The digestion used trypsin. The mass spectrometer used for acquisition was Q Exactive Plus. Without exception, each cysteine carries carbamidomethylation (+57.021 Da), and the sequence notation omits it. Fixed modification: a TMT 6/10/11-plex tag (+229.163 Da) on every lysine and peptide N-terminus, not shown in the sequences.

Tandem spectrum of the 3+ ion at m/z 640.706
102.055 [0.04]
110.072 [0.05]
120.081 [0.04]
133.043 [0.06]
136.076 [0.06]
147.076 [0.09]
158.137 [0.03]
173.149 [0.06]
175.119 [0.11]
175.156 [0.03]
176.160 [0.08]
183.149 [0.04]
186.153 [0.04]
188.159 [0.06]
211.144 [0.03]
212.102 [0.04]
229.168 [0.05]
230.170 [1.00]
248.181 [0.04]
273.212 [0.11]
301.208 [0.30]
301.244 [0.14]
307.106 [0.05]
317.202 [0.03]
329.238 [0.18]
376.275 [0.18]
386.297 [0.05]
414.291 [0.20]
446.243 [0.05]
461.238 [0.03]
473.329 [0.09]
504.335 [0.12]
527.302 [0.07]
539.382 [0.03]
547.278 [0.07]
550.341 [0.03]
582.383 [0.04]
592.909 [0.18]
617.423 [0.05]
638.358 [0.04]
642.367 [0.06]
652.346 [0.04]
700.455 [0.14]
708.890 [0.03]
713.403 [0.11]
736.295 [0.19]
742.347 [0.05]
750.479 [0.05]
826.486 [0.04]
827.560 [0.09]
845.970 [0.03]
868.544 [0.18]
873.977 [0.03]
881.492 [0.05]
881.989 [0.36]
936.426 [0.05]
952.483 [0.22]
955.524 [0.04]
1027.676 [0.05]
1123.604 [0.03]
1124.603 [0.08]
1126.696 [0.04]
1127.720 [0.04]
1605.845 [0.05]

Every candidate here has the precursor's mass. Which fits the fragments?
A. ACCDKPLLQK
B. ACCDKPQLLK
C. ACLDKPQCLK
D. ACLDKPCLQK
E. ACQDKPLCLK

Answer: A

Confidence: secure
Peak assignments: 376.275 (y1 +K), 504.335 (y2 +Q), 617.423 (y3 +L), 827.560 (y5 +PL), 592.909 (y6²⁺ +K), 301.208 (b1 +A), 461.238 (b2 +C), 736.295 (b4 +CD), 547.278 (b5²⁺ +K), 652.346 (b7²⁺ +PL), 708.890 (b8²⁺ +L), 273.212 (a1), 133.043 (imm. C(cam)), 230.170 (whole tag)